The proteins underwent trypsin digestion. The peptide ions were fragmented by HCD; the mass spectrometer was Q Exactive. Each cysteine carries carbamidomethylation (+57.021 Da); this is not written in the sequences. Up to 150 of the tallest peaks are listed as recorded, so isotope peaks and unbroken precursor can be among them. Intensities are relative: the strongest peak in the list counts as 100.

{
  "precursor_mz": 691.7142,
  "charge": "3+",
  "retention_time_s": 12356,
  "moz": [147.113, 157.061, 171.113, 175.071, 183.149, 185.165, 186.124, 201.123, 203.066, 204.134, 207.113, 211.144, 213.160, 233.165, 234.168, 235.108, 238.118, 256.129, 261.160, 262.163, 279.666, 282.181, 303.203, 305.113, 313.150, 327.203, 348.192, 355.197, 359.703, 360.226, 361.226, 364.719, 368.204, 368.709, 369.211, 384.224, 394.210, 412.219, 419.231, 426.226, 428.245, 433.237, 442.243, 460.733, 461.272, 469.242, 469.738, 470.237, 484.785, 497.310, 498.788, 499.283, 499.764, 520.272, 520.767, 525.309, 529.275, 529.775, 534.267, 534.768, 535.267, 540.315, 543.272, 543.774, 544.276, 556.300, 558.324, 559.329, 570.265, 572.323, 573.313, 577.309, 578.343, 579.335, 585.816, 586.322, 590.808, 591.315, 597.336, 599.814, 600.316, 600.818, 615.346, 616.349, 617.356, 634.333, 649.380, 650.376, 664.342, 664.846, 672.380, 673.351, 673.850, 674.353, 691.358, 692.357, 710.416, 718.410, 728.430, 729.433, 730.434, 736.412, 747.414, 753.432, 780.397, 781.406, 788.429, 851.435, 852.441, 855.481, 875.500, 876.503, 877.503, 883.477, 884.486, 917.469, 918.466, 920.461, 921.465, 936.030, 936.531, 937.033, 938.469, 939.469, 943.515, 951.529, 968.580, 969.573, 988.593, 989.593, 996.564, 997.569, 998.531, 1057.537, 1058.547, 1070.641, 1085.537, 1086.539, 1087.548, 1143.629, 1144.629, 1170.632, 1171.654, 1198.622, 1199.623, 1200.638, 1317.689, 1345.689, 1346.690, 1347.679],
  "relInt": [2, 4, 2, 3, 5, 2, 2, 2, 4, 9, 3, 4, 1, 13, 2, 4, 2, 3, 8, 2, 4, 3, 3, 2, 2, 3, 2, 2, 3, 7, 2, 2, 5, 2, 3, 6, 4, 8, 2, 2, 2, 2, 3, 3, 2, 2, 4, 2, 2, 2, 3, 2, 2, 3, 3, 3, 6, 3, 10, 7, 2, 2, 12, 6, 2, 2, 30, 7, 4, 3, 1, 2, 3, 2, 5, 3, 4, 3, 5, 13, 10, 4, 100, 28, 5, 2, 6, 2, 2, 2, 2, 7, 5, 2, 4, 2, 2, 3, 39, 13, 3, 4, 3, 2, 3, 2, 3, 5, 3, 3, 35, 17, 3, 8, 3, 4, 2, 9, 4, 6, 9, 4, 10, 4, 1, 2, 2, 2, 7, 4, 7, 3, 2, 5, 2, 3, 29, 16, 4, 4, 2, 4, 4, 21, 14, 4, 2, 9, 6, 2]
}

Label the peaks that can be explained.
ion	m/z
y1 +K	147.113
y2 +G	204.134
y3 +V	303.203
y4 +G	360.226
y5 +T	461.272
y6 +P	558.324
y6++	279.666
y7 +G	615.346
y8 +L	728.430
y8++	364.719
y9 +F	875.500
y18++	936.030
b2 +SD	203.066
b5 +PNR	570.265
b7 +PI	780.397
b8 +A	851.435
b8++	426.226
b9 +S	938.469
b9++	469.738
b10 +F	1085.537
b10++	543.272
b11 +L	1198.622
b11++	599.814
b12 +F	1345.689
b12++	673.351
y2-H2O	186.124
y6-H2O	540.315
y7-H2O	597.336
y8-H2O	710.416
b9-H2O	920.461
b9-H2O++	460.733
b10-H2O++	534.267
b11-H2O++	590.808
b12-H2O++	664.342
a2	175.071
a10	1057.537
a11	1170.632
a12	1317.689
internal-LG	171.113
internal-PI-CO	183.149
internal-SF-CO	207.113
internal-PI	211.144
internal-FL-CO	233.165
internal-SF	235.108
internal-GPT-H2O	238.118
internal-GPT	256.129
internal-FL	261.160
internal-PIA	282.181
internal-GPTG	313.150
internal-SFL	348.192
internal-PTGV	355.197
internal-PNR	368.204
internal-PIAS	369.211
internal-PTGVG	412.219
internal-IASF	419.231
internal-PNRPI	578.343
internal-PNRPIA	649.380
internal-FL-CO 13C	234.168
internal-FL 13C	262.163
y4 13C	361.226
b9++ 13C	470.237
b10-H2O++ 13C	534.768
b10-H2O++ 13C2	535.267
b10++ 13C	543.774
b10++ 13C2	544.276
y6 13C	559.329
b11-H2O++ 13C	591.315
b11++ 13C	600.316
b11++ 13C2	600.818
y7 13C	616.349
y7 13C2	617.356
b12-H2O++ 13C	664.846
b12++ 13C	673.850
b12++ 13C2	674.353
y8 13C	729.433
y8 13C2	730.434
b7 13C	781.406
b8 13C	852.441
y9 13C	876.503
y9 13C2	877.503
b9-H2O 13C	921.465
y18++ 13C	936.531
y18++ 13C2	937.033
b9 13C	939.469
a10 13C	1058.547
b10 13C	1086.539
b10 13C2	1087.548
b11 13C	1199.623
b12 13C	1346.690

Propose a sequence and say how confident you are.
SDPNRPIASFLFLGPTGVGK (very likely, 85%) / SDPNRPIASFIFLGPTGVGK (long shot, 10%)

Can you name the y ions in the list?
y1, y2, y3, y4, y5, y6, y7, y8, y9 and y18.

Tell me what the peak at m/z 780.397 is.
Ion: b7. m/z: 780.397. Corresponds to the first 7 residues (SDPNRPI), charge 1+.

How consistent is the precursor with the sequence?
theoretical_mz=691.7091; error=+7.4 ppm.

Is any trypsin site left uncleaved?
None.